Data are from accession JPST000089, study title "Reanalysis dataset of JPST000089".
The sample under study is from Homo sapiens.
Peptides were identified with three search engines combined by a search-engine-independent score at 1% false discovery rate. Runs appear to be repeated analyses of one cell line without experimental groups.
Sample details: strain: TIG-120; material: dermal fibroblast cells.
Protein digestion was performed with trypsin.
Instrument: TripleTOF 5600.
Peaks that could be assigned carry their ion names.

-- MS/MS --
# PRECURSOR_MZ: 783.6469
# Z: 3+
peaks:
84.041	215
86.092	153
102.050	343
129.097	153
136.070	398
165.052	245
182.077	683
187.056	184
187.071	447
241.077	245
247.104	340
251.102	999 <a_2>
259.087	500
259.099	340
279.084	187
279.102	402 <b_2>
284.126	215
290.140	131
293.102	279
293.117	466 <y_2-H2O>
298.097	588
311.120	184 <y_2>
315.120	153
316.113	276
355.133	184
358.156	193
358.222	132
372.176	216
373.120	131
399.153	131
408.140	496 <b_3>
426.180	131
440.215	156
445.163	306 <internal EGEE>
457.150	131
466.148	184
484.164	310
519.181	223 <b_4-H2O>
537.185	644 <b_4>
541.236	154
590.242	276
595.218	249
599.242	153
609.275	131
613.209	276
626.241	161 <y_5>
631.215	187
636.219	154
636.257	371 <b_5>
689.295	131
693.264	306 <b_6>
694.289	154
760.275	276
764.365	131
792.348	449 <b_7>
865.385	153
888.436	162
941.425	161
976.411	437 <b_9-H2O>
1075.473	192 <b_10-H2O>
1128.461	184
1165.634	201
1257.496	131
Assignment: DYEEVGVDSVEGEGEEEGEEY [fairly confident, 90%]
PTMs: none; Molecular formula: C97H137N21O47; Mass error: +9.1 ppm; Explained intensity: 33%; Cleavages seen: 8 of 20; Observed mass: 2347.919 Da; Order not fixed by the main ion series: D1-Y2, D8-E16, E17-E19, E20-Y21